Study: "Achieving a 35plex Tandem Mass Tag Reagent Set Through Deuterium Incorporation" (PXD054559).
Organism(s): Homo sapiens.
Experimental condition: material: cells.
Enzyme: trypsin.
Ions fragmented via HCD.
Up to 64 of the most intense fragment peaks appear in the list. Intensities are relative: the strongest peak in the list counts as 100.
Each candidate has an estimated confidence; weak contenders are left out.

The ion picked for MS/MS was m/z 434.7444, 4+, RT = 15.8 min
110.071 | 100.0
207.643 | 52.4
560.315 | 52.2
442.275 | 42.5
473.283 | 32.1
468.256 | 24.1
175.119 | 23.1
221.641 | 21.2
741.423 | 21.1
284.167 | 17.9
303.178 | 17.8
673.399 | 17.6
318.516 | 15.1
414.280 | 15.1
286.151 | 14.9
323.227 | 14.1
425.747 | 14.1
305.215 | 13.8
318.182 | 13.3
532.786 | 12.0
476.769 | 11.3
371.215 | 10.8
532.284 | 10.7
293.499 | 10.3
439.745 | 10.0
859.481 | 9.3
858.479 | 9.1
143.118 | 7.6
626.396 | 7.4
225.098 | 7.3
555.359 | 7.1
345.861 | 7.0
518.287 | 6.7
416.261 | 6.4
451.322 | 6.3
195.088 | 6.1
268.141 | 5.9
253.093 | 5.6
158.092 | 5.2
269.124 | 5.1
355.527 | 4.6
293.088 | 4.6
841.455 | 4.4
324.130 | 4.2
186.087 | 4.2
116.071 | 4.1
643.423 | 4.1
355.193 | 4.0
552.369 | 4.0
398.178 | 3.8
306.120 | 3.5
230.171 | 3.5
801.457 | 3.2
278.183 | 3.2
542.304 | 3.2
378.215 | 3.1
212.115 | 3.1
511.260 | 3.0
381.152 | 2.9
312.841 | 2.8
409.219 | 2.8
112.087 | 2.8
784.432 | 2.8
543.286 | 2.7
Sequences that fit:
#1 (tmtpro)-HLADHGQLSGIQR (prob. 0.99)
Modified residues: a TMTpro tag on the N-terminus
Precursor mass error: +2.0 ppm
Matched intensity: 72%
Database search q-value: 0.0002
Protein: Small ribosomal subunit protein uS14m (MRPS14, O60783)
Location: 113-125
Organism: Homo sapiens
Order not fixed by the main ion series: none
What each peak is:
* 110.071 = imm. H
* 112.087 = imm. R-NH3
* 158.092 = y(1)-NH3+
* 175.119 = y(1)+
* 186.087 = internal GQ
* 195.088 = internal HG
* 221.641 = b(1)++
* 225.098 = internal DH-CO
* 253.093 = internal DH
* 278.183 = b(2)++
* 286.151 = y(2)-NH3+
* 293.499 = b(5)+++
* 303.178 = y(2)+
* 305.215 = cleaved tag
* 324.130 = internal ADH
* 355.193 = b(7)+++
* 355.527 = b(7)+++ 13C
* 371.215 = b(4)++
* 381.152 = internal ADHG
* 414.280 = a(1)+
* 416.261 = y(3)+
* 439.745 = b(5)++
* 442.275 = b(1)+
* 468.256 = b(6)++
* 473.283 = y(4)+
* 532.284 = b(7)++
* 532.786 = b(7)++ 13C
* 542.304 = y(5)-H2O+
* 543.286 = y(5)-NH3+
* 555.359 = b(2)+
* 560.315 = y(5)+
* 626.396 = b(3)+
* 673.399 = y(6)+
* 741.423 = b(4)+
* 784.432 = y(7)-NH3+
* 801.457 = y(7)+
* 841.455 = y(8)-NH3+
* 858.479 = y(8)+
* 859.481 = y(8)+ 13C